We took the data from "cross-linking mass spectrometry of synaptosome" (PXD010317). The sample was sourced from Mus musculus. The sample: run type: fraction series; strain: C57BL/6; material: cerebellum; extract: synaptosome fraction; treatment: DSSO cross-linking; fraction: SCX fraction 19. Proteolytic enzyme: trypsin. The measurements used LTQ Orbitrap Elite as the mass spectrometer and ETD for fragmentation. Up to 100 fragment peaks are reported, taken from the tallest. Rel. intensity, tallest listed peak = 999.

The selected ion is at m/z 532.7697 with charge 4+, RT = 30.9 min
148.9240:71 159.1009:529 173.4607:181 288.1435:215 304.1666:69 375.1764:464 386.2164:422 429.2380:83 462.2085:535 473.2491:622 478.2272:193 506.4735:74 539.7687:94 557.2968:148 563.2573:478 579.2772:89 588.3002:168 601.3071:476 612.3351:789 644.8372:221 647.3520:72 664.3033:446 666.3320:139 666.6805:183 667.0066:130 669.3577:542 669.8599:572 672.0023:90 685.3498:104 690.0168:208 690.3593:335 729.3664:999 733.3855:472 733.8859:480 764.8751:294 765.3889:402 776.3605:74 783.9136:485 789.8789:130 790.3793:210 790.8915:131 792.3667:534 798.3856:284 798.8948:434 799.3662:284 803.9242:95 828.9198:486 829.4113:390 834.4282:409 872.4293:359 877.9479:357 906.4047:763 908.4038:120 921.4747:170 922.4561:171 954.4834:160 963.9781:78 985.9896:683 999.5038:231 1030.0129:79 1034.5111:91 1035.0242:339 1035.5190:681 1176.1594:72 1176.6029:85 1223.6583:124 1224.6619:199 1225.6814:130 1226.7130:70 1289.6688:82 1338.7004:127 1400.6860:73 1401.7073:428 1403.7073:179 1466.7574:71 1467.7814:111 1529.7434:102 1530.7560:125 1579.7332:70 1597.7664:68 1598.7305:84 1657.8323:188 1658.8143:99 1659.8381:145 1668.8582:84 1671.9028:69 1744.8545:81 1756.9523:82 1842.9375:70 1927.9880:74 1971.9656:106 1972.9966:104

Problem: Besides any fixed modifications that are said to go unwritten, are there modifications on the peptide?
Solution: Modifications to report: none.

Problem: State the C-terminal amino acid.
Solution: Arginine [R].

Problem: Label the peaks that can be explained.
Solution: y(4) = 478.2272; y(5) +T = 579.2772; z(1) +R = 159.1009; z(2) +E = 288.1435; z(3) +S = 375.1764; z(4) +S = 462.2085; z(5) +T = 563.2573; z(6) +T = 664.3033; z(7) +Q = 792.3667; z(8) +N = 906.4047; z(10)²⁺ +LR = 588.3002; z(13)²⁺ +QQP = 764.8751; z(14)²⁺ +Q = 828.9198; z(15)²⁺ +S = 872.4293; z(17)³⁺ +RP = 666.3320; c(3) +DRP = 386.2164; c(4) +S = 473.2491; c(5) +Q = 601.3071; c(6) +Q = 729.3664; c(8) +QP = 954.4834; c(10) +LR = 1223.6583; c(10)²⁺ = 612.3351; c(11)²⁺ +N = 669.3577; c(12)²⁺ +Q = 733.3855; c(13)²⁺ +T = 783.9136; c(14)²⁺ +T = 834.4282; c(15)²⁺ +S = 877.9479; c(16)²⁺ +S = 921.4747; c(17)²⁺ +E = 985.9896; z(10)+H = 1176.6029; z(12)+H = 1401.7073; z(14)+H = 1657.8323; z(15)+H = 1744.8545; c(11)²⁺ 13C = 669.8599; c(12)²⁺ 13C = 733.8859

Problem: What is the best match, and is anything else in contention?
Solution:
#1 DRPSQQQPLRNQTTSSER, almost certain, 99%

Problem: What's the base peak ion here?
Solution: Ion c(6) is the peak at m/z 729.3664: the first 6 residues (DRPSQQ), charge 1+.

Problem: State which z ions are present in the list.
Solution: z1, z2, z3, z4, z5, z6, z7, z8, z10, z13, z14, z15 and z17.

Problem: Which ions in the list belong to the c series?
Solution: c3, c4, c5, c6, c8, c10, c11, c12, c13, c14, c15, c16 and c17.

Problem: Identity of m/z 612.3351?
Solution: m/z 612.3351 = c(10)²⁺; the first 10 residues (DRPSQQQPLR), charge 2+.